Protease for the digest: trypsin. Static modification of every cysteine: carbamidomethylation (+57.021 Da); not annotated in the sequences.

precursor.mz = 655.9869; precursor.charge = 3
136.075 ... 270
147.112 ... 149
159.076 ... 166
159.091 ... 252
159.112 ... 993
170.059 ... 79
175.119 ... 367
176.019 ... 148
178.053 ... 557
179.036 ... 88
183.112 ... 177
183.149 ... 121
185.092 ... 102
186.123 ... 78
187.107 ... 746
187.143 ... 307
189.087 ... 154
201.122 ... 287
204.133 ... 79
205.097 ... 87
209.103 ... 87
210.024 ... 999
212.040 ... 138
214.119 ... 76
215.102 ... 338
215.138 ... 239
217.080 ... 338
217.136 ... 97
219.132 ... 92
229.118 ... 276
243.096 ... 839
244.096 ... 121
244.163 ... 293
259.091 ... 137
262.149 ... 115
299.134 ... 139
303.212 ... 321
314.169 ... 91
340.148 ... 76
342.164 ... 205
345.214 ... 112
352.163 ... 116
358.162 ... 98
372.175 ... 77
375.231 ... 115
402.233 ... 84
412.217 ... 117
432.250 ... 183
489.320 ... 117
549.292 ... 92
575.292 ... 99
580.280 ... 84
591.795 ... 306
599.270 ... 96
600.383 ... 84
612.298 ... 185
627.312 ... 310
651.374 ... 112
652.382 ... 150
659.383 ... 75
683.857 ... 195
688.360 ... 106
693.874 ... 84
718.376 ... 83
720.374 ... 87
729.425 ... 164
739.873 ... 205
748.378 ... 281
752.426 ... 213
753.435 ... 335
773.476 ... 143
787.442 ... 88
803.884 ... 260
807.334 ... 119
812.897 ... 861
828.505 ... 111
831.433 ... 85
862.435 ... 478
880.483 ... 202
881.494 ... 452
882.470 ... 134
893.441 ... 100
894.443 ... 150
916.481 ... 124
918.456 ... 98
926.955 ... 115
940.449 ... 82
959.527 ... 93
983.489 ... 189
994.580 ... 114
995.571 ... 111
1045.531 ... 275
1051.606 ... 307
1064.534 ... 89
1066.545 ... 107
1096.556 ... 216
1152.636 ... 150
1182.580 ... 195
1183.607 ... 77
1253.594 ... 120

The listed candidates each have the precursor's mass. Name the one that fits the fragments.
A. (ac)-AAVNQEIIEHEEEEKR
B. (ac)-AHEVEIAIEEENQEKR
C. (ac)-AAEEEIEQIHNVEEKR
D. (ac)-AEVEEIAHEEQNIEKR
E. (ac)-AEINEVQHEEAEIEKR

Chosen: D ((ac)-AEVEEIAHEEQNIEKR).

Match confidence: 99%
Marked peaks:
mz,ion
175.12,y1+
215.10,a2+
243.10,b2+
303.21,y2+
314.17,a3+
340.15,int EVE-H2O
342.16,b3+
358.16,int EVE
372.18,int EEI
432.25,y3+
575.29,y14+++
591.80,y9++
627.31,y10++
659.38,y5+
683.86,y11++
739.87,y12-NH3++
748.38,y12++
787.44,y6+
803.88,y13-H2O++
812.90,y13++
862.44,y14++
916.48,y7+
926.96,y15++
1045.53,y8+
1182.58,y9+